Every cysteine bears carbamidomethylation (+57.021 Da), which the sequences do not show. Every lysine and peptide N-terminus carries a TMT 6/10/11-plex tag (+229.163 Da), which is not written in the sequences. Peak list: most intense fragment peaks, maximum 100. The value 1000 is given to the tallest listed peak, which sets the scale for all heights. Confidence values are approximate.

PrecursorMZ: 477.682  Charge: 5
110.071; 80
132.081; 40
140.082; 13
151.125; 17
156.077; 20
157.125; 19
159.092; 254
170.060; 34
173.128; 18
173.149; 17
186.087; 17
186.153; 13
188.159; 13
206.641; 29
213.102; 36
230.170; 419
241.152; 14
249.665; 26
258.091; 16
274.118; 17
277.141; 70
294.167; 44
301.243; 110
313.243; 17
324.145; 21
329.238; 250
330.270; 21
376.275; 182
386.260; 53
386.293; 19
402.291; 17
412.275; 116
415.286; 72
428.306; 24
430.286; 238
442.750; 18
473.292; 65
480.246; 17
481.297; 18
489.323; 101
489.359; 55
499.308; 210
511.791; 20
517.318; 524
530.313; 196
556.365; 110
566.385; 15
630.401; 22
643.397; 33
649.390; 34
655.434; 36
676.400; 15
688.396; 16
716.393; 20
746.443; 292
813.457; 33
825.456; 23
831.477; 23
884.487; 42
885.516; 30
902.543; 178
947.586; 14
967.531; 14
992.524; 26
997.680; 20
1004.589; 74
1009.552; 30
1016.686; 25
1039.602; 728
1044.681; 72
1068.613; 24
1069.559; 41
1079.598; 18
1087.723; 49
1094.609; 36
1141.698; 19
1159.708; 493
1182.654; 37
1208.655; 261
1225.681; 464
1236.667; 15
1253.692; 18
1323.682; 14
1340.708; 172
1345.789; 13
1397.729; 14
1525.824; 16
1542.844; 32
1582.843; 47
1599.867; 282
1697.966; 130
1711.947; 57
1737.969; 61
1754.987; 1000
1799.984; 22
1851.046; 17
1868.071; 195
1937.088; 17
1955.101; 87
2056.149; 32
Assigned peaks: 376.275 -> y1+; 489.359 -> y2+; 649.390 -> y3+; 746.443 -> y4+; 902.543 -> y5+; 1039.602 -> y6+; 1225.681 -> y7+; 1340.708 -> y8+; 1697.966 -> y9+; 1754.987 -> y10+; 1868.071 -> y11+; 1955.101 -> y12+; 2056.149 -> y13+; 329.238 -> b1+; 430.286 -> b2+; 517.318 -> b3+; 630.401 -> b4+; 1044.681 -> b6+; 1159.708 -> b7+; 1345.789 -> b8+; 885.516 -> y5-NH3+; 511.791 -> y6-NH3++; 1208.655 -> y7-NH3+; 1323.682 -> y8-NH3+; 1737.969 -> y10-NH3+; 1851.046 -> y11-NH3+; 1937.088 -> y12-H2O+; 412.275 -> b2-H2O+; 499.308 -> b3-H2O+; 1141.698 -> b7-H2O+; 301.243 -> a1+; 402.291 -> a2+; 489.323 -> a3+; 1016.686 -> a6+; 258.091 -> internal PC; 294.167 -> internal HR; 324.145 -> internal WH; 415.286 -> internal GK; 473.292 -> internal KD; 480.246 -> internal WHR; 530.313 -> internal GKD; 643.397 -> internal LGKD; 716.393 -> internal GKDW; 110.071 -> imm. H; 159.092 -> imm. W; 230.170 -> tag ion
Candidates, best first: {"VTSLGKDWHRPCLK": "99%"}
Modified residues: only the fixed ones; Molecular formula: C99[13C]12H181N26[15N]3O26S; Calculated mass: 2383.3767 Da; Intensity explained: 81%; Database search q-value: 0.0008; Source protein: Cysteine-rich protein 1 (CRIP1, P50238); Position in protein: 17-30; Organism: Homo sapiens; Observed mass: 2383.374 Da

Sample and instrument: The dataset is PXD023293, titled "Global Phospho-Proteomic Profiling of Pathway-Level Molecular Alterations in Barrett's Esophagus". Organism of origin: Homo sapiens. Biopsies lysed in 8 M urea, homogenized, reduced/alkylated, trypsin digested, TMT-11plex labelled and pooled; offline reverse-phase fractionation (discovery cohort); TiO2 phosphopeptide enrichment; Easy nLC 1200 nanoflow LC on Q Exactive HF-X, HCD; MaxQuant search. Proteins were proteolysed with trypsin. Data were collected on Q Exactive HF-X. These are deconvoluted peaks, so an ion of higher charge, the precursor included, can appear at its 1+ m/z.